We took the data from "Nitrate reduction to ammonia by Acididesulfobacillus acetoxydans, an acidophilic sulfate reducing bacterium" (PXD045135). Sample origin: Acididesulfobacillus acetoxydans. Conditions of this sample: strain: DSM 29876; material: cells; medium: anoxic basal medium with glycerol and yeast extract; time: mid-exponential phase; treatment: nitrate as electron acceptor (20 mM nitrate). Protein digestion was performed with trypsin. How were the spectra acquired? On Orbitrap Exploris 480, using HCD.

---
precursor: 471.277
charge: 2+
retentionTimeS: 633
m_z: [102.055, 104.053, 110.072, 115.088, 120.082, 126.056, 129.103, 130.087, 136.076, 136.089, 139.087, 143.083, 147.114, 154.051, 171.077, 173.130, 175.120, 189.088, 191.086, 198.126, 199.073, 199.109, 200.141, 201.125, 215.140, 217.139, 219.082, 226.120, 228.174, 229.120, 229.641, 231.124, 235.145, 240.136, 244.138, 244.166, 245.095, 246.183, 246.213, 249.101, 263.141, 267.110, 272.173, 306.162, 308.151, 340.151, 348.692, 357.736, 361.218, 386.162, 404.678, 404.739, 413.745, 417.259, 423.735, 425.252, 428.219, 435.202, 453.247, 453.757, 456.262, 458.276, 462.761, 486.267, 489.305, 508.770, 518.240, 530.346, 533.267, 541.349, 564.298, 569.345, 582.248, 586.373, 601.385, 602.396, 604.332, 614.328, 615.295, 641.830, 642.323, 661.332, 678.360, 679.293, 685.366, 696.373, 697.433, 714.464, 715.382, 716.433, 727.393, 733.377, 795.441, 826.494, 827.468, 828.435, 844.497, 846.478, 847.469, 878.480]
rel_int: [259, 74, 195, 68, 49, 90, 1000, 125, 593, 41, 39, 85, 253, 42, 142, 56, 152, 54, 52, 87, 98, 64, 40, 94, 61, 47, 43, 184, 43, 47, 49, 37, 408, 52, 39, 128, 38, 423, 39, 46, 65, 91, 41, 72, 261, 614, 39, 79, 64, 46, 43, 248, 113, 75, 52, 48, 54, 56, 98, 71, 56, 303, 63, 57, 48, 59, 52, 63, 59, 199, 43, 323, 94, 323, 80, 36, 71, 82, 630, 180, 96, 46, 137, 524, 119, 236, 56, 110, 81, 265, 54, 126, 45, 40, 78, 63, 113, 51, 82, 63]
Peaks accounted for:
147.114 → y1
246.183 → y2
489.305 → y4
602.396 → y5
716.433 → y6
844.497 → y7
226.120 → b2
453.247 → b4
696.373 → b6
348.692 → b6^2
795.441 → b7
129.103 → y1-18
130.087 → y1-17
228.174 → y2-18
827.468 → y7-17
413.745 → y7-18^2
678.360 → b6-18
198.126 → a2
425.252 → a4
462.761 → prec-17^2
Proposed peptide: PQNIKDVK
Chance of being right: 0.99
Alternative assignments: none found
PTMs: none
Elemental formula: C41H72N12O13
Theoretical neutral mass: 940.5342 Da
Backbone bonds with an ion: 6 of 7
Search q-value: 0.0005
Source protein: Lactate utilization protein B (DEACI_1652, A0A8S0W7P8)
Protein positions: 464-471
Observed mass: 940.539 Da